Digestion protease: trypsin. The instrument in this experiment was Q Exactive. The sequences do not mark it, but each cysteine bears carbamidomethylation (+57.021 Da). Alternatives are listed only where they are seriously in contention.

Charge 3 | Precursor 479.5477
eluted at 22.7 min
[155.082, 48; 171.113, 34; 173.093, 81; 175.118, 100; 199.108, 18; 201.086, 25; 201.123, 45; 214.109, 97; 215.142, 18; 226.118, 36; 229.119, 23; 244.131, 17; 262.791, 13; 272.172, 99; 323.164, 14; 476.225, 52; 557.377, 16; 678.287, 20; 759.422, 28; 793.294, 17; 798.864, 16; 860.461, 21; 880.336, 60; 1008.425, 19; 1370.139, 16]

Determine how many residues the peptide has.
12 residues in total.

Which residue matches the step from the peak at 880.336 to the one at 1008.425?
The match is lysine (K): gap 128.089, residue mass 128.095.

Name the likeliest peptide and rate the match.
AEIDKSDSDWDR (confidence 99%)

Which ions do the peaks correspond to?
173.09: a2
175.12: y1
201.09: b2
476.23: y3
678.29: y5
880.34: y7
1008.43: y8

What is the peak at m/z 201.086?
m/z 201.086 is due to b2, that is, the first 2 residues (AE), charge 1+.

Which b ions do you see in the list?
b2.